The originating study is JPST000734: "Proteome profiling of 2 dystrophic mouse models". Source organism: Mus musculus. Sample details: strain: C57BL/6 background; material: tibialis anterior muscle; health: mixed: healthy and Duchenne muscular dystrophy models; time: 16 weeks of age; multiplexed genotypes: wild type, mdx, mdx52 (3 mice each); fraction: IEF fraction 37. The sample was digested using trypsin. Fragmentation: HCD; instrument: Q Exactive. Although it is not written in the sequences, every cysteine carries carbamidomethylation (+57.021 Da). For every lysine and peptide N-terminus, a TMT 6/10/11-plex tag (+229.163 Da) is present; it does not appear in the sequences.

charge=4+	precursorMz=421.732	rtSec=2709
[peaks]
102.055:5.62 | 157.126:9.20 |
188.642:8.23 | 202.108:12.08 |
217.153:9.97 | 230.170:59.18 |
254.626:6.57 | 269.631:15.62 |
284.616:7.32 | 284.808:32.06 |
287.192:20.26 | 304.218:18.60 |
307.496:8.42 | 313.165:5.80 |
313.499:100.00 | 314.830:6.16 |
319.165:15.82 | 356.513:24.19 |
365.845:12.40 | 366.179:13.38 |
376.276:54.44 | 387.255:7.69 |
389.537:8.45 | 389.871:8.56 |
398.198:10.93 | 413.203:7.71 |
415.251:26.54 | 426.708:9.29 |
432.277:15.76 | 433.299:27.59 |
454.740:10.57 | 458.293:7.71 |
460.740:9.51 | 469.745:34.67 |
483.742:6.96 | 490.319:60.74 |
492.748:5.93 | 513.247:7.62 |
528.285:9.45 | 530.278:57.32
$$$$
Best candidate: GQDVSVLEVGGK plus a calcium ion in place of two protons (+37.947 Da), site not determined
Conf.: 90%
Next best: none found
Protein match: Myomesin 2 (Myom2, Q14BI5) | Protein positions: 1207-1218 | Precursor neutral mass: 1682.899 Da
Peak assignments: 188.642: y1^2+, 217.153: y2^2+, 230.170: whole tag, 287.192: b1, 376.276: y1, 387.255: a2, 415.251: b2, 433.299: y2, 490.319: y3, 513.247: b3-NH3, 528.285: y8^2+, 530.278: b3